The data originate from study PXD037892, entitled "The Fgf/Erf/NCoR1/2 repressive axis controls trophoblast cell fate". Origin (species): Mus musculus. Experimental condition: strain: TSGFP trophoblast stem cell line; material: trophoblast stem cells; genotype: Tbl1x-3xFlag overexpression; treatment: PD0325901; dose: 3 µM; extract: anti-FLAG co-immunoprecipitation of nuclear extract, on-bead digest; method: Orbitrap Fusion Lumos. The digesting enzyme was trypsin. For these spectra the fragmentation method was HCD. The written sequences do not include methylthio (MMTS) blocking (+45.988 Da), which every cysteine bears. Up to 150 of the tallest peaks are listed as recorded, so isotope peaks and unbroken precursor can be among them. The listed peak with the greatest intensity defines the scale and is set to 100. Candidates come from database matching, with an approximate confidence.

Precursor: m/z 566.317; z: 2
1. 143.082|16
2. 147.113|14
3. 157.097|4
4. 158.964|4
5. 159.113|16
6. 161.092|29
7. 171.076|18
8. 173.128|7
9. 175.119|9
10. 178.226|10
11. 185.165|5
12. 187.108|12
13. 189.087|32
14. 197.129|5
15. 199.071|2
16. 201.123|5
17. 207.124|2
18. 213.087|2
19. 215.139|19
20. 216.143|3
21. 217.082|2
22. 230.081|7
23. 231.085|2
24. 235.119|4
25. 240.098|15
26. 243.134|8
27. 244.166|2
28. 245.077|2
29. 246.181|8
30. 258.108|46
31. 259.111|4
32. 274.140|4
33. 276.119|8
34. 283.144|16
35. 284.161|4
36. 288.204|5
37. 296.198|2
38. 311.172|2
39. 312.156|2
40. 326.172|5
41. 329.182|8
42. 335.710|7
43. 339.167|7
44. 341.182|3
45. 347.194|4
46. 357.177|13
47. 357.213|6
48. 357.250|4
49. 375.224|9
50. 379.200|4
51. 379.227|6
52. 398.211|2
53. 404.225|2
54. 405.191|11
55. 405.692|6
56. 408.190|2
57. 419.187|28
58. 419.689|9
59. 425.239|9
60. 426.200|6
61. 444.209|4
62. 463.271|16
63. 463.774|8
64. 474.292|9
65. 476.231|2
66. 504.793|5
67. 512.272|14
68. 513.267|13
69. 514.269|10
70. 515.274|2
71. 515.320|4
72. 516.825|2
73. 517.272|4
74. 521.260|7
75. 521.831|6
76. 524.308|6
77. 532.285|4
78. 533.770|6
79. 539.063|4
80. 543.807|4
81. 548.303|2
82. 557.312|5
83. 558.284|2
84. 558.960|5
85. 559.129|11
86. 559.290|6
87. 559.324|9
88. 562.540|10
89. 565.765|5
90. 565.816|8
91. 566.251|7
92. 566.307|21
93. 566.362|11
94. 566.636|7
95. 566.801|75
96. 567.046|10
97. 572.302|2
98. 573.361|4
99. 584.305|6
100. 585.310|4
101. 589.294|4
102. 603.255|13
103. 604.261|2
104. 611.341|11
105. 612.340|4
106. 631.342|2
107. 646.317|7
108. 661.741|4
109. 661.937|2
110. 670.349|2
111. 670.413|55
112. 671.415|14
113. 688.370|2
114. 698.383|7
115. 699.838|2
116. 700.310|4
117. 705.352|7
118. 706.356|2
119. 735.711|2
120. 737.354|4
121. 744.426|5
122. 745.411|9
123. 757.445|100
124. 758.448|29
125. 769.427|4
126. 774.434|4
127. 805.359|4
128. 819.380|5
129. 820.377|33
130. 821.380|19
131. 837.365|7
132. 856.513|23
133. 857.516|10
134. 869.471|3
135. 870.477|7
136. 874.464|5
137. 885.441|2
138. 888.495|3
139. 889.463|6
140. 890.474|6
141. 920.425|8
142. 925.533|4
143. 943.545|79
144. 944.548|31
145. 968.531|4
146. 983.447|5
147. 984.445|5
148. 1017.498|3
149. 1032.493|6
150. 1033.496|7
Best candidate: STSVSPVVEVK
Certainty: 99%
PTMs: none
Formula: C49H86N12O18
Theoretical neutral mass: 1130.6183 Da
Intensity explained: 45%
Bonds covered: 9 of 10
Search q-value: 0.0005
Protein: SH3 domain-binding protein 4 (Sh3bp4, Q921I6)
Position in protein: 370-380
Protein's organism: Mus musculus
Neutral mass: 1130.619 Da
Order not fixed by the main ion series: S1-T2
Annotated peaks: {"147.113": "y1", "159.113": "int. SV-CO", "161.092": "a2", "171.076": "b2-H2O", "187.108": "int. SV", "189.087": "b2", "197.129": "int. PV", "246.181": "y2", "258.108": "b3-H2O", "259.111": "b3-H2O isotope", "274.140": "int. SVS", "276.119": "b3", "284.161": "int. VSP", "296.198": "int. PVV", "335.710": "y6++", "357.177": "b4-H2O", "357.213": "y3-H2O", "375.224": "y3", "379.227": "y7++", "425.239": "int. PVVE", "444.209": "b5-H2O", "463.271": "y9-H2O++", "463.774": "y9-H2O++ isotope", "474.292": "y4", "524.308": "int. PVVEV", "557.312": "p-H2O++", "573.361": "y5", "670.413": "y6", "671.415": "y6 isotope", "757.445": "y7", "758.448": "y7 isotope", "856.513": "y8", "857.516": "y8 isotope", "925.533": "y9-H2O", "943.545": "y9", "944.548": "y9 isotope"}